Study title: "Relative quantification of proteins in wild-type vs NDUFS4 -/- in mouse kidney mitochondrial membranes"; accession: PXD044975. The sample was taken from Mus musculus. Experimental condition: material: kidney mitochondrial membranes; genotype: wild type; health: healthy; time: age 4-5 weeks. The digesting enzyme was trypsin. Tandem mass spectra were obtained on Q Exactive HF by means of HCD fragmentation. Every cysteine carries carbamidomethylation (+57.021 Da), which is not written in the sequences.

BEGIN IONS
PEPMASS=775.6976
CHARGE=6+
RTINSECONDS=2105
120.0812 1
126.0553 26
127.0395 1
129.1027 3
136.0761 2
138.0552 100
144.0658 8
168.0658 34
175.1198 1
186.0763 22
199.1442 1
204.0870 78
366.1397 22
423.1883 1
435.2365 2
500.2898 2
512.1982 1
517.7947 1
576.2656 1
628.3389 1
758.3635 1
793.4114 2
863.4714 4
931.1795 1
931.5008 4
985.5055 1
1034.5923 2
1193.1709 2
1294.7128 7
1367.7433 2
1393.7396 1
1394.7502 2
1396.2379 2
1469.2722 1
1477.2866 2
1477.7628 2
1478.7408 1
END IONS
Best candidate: VVLVNTTHKPFDIHVLHPYR plus an N-glycan near 2264 Da; its composition is open
Reliability: 90%
Matched peaks: 175.1198: y1, 435.2365: y3, 1034.5923: y8, 517.7947: y8 2+, 1393.7396: y11, 199.1442: b2, 138.0552: ox HexNAc fragment, 144.0658: ox HexNAc fragment, 168.0658: ox HexNAc-2H2O, 186.0763: ox HexNAc-H2O, 204.0870: ox HexNAc, 366.1397: ox HexHexNAc, 512.1982: ox HexHexNAcFuc, 863.4714: Y1 3+, 1193.1709: Y0 2+, 1294.7128: Y1 2+, 1367.7433: Y1+Fuc 2+, 1396.2379: Y2 2+, 1469.2722: Y2+Fuc 2+, 120.0812: imm F, 136.0761: imm Y, 1394.7502: y11 isotope